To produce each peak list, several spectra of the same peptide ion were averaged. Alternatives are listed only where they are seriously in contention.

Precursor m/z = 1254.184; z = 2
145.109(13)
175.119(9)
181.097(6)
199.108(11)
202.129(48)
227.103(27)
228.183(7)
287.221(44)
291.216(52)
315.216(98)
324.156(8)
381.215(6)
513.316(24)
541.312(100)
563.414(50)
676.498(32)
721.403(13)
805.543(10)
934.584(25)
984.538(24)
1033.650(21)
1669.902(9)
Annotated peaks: 291.216 y1, 563.414 y2, 676.498 y3, 805.543 y4, 934.584 y5, 1033.650 y6, 1669.902 y11, 202.129 b1, 315.216 b2, 541.312 b4, 721.403 b6-H2O, 287.221 a2, 513.316 a4, 181.097 PT-H2O internal, 199.108 PT internal, 227.103 PE internal, 324.156 PEP internal, 145.109 whole tag
Putative peptide: (itraq4)-GLPEPTVTNEEYVEELK(itraq4)K(itraq4)
Confidence in the match: 99%
PTMs: an iTRAQ 4-plex tag on the N-terminus, an iTRAQ 4-plex tag on K17 and an iTRAQ 4-plex tag on K18; Elemental formula: C104[13C]9H183N24[15N]3O36; Monoisotopic mass: 2506.3532 Da; Explained intensity: 93%; Taxon: Plasmodium falciparum

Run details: organism=Plasmodium falciparum. Fragmentation: HCD.